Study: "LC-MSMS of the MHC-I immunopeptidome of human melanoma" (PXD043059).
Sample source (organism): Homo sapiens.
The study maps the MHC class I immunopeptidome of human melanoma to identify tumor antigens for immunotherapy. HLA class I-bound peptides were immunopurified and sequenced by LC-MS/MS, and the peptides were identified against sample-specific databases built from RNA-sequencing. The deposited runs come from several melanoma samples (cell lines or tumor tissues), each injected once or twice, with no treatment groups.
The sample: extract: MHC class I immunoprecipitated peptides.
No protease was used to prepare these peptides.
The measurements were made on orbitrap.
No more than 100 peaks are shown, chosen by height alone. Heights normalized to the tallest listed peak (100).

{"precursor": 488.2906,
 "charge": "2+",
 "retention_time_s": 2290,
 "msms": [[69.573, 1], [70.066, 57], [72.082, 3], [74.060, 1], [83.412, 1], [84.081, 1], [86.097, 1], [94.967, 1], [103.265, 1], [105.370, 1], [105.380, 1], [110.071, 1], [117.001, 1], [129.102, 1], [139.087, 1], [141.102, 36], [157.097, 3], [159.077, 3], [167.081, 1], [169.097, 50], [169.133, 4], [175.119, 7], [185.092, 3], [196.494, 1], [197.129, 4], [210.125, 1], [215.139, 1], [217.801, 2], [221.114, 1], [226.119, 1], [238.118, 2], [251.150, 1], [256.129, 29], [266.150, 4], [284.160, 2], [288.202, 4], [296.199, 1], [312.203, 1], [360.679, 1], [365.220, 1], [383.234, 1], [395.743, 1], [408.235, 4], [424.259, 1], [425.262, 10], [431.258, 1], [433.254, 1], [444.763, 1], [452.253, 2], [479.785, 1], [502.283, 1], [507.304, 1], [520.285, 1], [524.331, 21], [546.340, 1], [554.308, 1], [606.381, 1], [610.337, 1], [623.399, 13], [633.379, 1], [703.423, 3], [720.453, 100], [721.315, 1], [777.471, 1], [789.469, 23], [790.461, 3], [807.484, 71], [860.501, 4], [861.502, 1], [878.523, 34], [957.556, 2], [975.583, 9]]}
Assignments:
| m/z | ion |
|---|---|
| 720.453 | y6 |
| 807.484 | y7 |
| 70.066 | immonium P |
| 169.097 | b2 |
| 141.102 | a2 |
| 878.523 | y8 |
| 256.129 | b3 |
| 789.469 | y7-H2O |
| 524.331 | y4 |
| 623.399 | y5 |
| 425.262 | y3 |
| 175.119 | y1 |
| 266.150 | internal SPV-H2O |
| 288.202 | y2 |
| 169.133 | internal PV-CO |
| 408.235 | y3-NH3 |
| 197.129 | internal PV |
| 703.423 | y6-NH3 |
| 157.097 | internal SP-CO |
| 159.077 | internal AS |
| 72.082 | immonium V |
| 790.461 | y7-NH3 |
| 185.092 | internal SP |
| 284.160 | internal SPV |
| 238.118 | b3-H2O |
| 452.253 | b5 |
| 86.097 | immonium L/I |
| 433.254 | internal PVVH |
| 546.340 | internal PVVHI |
| 507.304 | y4-NH3 |
| 251.150 | internal HI |
| 167.081 | internal SP-H2O |
| 424.259 | a5 |
| 296.199 | internal PVV |
| 110.071 | immonium H |
| 312.203 | y5++ |
Leading candidate: PASPVVHIR
Match confidence: 99%
PTMs: none
Molecular formula: C44H74N14O11
Precursor error: +0.5 ppm
Bonds covered: 8 of 8
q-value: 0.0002
Protein's organism: Homo sapiens
Precursor neutral mass: 974.567 Da